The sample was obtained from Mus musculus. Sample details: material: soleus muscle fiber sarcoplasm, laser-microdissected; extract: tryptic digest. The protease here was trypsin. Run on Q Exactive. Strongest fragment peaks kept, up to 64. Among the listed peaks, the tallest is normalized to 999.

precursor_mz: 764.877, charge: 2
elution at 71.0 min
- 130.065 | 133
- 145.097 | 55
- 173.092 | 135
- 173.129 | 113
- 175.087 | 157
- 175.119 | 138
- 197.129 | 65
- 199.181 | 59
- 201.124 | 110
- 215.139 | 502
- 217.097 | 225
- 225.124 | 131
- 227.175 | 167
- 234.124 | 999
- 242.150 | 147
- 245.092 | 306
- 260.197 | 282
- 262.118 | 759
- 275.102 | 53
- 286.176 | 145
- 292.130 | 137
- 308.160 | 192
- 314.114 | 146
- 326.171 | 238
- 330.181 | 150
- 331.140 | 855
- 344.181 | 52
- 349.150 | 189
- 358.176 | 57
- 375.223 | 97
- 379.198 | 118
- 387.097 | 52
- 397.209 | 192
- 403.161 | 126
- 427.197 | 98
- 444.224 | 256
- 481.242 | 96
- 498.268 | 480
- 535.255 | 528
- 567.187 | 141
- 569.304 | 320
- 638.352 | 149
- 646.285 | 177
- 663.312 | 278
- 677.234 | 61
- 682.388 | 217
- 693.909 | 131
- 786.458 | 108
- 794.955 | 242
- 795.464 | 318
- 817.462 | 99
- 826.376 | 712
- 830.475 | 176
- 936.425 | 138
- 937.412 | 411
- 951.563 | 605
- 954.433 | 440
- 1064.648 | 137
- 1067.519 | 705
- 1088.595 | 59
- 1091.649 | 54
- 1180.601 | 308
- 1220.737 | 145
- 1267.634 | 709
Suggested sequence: NFSLLQYQC(+57.02)DLK (confidence 99%)
Mods: carbamidomethylation on C9 | Molecular formula: C68H105N17O21S | Calculated monoisotopic mass: 1527.7392 Da | Intensity explained: 58% | Cleavages seen: 9 of 11 | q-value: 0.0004 | Species: Mus musculus | Observed mass: 1527.739 Da
Fragment annotation: a2 234.124, b3-H2O 331.140, b2 262.118, y6 826.376, y10 1267.634, y8 1067.519, y4 535.255, y7 954.433, y7-NH3 937.412, y9 1180.601, b2-NH3 245.092, y2 260.197, y5 663.312, b4-H2O 444.224, b3 349.150, y5-NH3 646.285, LL internal 227.175, LQ internal 242.150, YQC(+57.02)D internal 567.187, y7-H2O 936.425, QY internal 292.130, SL-CO internal 173.129, SL internal 201.124, y3 375.223, LL-CO internal 199.181